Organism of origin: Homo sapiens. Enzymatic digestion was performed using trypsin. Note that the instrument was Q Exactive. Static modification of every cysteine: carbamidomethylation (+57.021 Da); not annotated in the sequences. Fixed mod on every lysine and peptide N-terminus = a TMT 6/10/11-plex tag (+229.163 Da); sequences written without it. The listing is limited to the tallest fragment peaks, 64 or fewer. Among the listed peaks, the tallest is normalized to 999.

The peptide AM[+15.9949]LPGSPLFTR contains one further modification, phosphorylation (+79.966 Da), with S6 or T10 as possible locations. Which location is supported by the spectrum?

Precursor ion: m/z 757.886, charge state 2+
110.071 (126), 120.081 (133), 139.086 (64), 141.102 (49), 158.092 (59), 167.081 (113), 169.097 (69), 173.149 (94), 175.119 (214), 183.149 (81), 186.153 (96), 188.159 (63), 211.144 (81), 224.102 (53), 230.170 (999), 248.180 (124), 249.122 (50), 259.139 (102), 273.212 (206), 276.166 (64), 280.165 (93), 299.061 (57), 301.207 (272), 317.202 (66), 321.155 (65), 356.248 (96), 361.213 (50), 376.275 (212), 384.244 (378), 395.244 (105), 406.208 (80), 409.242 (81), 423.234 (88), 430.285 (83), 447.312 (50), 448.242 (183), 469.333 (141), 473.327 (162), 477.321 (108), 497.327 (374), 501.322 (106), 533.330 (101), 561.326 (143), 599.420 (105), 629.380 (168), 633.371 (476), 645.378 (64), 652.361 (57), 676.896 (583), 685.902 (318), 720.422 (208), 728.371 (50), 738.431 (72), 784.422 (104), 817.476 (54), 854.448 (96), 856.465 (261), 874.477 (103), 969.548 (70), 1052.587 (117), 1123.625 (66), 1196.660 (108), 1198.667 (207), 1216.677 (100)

The location is S6: AM[+15.9949]LPGS[+79.9663]PLFTR. The modification must be on S6, not on T10, to fit y2 at 276.166, y3 at 423.234 and y5 at 633.371.

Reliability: confident, 99%
Explained peaks: 230.17 is intact tag; 633.37 is y5; 384.24 is b2-CH4SO; 497.33 is b3-CH4SO; 301.21 is b1; 856.47 is y8-H3PO4; 175.12 is y1; 273.21 is a1; 448.24 is b2; 561.33 is b3; 120.08 is immonium F; 784.42 is b6-H3PO4; 259.14 is y2-NH3; 533.33 is a3; 423.23 is y3; 406.21 is y3-NH3; 969.55 is y9-H3PO4; 276.17 is y2; 158.09 is y1-NH3